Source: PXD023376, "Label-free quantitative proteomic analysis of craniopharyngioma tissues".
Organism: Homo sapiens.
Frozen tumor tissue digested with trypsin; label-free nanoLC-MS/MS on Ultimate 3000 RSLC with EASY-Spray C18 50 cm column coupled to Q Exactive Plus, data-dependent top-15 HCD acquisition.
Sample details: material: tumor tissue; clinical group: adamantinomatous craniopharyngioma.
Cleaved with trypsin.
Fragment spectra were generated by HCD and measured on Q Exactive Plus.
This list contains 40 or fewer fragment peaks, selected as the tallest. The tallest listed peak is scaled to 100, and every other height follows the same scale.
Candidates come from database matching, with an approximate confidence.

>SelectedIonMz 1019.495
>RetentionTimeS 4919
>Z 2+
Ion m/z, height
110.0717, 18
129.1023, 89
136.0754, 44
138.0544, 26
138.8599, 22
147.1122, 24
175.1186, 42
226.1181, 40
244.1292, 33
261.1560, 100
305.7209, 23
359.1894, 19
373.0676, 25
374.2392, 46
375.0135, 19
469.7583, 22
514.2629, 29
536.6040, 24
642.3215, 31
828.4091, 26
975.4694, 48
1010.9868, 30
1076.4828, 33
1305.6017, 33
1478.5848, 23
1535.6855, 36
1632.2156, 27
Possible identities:
- REVEQWFTTQTEELNK	confident, 99%
Modifications: none; Calculated monoisotopic mass: 2036.9803 Da; Explained intensity: 49%; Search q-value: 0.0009; Protein match: Keratin, type I cuticular Ha1 (KRT31, Q15323); Organism: Homo sapiens; Observed mass: 2036.975 Da
Labelled peaks: y2 = 261.1560; y1-H2O = 129.1023; b7 = 975.4694; y3 = 374.2392; y2-NH3 = 244.1292; b5 = 642.3215; precursor-NH3^2 = 1010.9868; b4 = 514.2629; b6 = 828.4091; y1 = 147.1122